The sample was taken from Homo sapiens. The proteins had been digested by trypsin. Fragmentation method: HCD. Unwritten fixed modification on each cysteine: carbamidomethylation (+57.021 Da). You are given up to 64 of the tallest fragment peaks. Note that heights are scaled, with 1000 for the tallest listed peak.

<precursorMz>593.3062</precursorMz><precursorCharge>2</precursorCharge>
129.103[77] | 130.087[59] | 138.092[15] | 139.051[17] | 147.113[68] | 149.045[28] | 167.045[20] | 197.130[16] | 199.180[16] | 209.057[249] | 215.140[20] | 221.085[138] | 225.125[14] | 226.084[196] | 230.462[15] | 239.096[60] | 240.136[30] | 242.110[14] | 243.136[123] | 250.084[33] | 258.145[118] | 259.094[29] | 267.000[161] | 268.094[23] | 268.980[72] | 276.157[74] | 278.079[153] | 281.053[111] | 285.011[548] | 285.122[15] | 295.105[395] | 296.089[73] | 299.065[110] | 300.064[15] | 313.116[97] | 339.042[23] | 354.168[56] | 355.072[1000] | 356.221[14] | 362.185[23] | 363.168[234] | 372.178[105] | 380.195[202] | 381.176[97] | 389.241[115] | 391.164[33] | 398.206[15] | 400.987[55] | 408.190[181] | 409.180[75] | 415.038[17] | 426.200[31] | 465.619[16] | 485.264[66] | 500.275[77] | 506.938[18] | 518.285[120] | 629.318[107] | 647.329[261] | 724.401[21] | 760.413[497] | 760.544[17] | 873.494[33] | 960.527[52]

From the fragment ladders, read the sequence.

With m/z 593.3062 and charge 2+, the precursor has a neutral mass of 1184.598 Da.

y ladder, starting at 19.018 for water plus a proton, read from the C-terminus:
y1 147.113: +128.095 = K
y2 276.157: +129.044 = E
y3 389.241: +113.084 = L/I
y4 518.285: +129.044 = E
y5 647.329: +129.044 = E
y6 760.413: +113.084 = L/I
y7 873.494: +113.081 = L/I
y8 960.527: +87.033 = S
What remains between the final y ion and the whole peptide (MH+)? 225.08 = residues not identified by this step

b ions: N-terminus first, starting mass one proton (1.007):
b? 226.084: +225.077 = residues not identified by this step
b? 313.116: +87.032 = S
b? 426.200: +113.084 = L/I

Putting the steps together: <225.077>SLLEELEK. This is not a full sequence. Any L could be I.

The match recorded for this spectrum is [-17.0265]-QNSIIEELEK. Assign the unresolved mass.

225.077: [-17.0265]-QN, 225.075 by calculation
Peptide mass: 1184.592 Da (calculated).

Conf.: very strong
Fragment matches: 129.103 y1-H2O, 130.087 y1-NH3, 147.113 y1, 209.057 b2-NH3, 215.140 internal IE-CO, 225.125 internal IE-H2O, 226.084 b2, 243.136 internal IE, 258.145 y2-H2O, 259.094 internal EE, 276.157 y2, 285.122 a3, 295.105 b3-H2O, 296.089 b3-NH3, 313.116 b3, 354.168 internal IEE-H2O, 356.221 internal IIE, 372.178 internal IEE, 389.241 y3, 398.206 a4, 408.190 b4-H2O, 426.200 b4, 485.264 internal IIEE, 500.275 y4-H2O, 518.285 y4, 629.318 y5-H2O, 647.329 y5, 760.413 y6, 873.494 y7, 960.527 y8